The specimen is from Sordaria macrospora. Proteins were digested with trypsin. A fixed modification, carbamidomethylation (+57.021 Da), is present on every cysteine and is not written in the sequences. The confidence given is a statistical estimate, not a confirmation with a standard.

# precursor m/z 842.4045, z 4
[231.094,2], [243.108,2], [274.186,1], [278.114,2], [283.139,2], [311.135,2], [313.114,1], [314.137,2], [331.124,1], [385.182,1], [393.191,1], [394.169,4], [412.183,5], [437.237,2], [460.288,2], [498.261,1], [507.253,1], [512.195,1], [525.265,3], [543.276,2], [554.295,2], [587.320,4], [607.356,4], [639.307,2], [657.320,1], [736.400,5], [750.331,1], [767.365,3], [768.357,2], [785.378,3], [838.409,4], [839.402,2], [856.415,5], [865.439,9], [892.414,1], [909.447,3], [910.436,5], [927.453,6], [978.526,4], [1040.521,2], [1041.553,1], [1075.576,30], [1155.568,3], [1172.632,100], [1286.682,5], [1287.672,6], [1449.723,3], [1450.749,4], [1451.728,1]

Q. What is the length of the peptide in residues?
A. The peptide is 31 residues long.

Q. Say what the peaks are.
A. 274.186 (y2 +VR) | 460.288 (y4 +SV) | 607.356 (y5 +F) | 736.400 (y6 +E) | 865.439 (y7 +E) | 978.526 (y8 +I) | 1075.576 (y9 +P) | 1172.632 (y10 +P) | 1286.682 (y11 +N) | 1449.723 (y12 +Y) | 543.276 (b6) | 657.320 (b7 +N) | 785.378 (b8 +Q) | 856.415 (b9 +A) | 927.453 (b10 +A) | 1155.568 (b12 +ID) | 311.135 (b4-H2O) | 412.183 (b5-H2O) | 525.265 (b6-H2O) | 639.307 (b7-H2O) | 767.365 (b8-H2O) | 768.357 (b8-NH3) | 838.409 (b9-H2O) | 909.447 (b10-H2O) | 910.436 (b10-NH3) | 243.108 (int. NQ) | 278.114 (int. YN) | 313.114 (int. DSQ-H2O) | 331.124 (int. DSQ) | 385.182 (int. NQAA) | 437.237 (int. PPIE)

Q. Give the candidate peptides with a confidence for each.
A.
1. EAGATLNQAAIDSQSETTEYNPPIEEFSVVR	99%

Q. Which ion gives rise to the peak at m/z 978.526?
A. mz=978.526; ion=y8; description=the last 8 residues (IEEFSVVR), charge 1+

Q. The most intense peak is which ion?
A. The peak at m/z 1172.632 is assigned to y10, which represents the last 10 residues (PPIEEFSVVR), charge 1+.

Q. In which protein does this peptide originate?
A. Mannose-6-phosphate isomerase (SMACR_06928, A0A8S8ZS65), residues 299 to 329.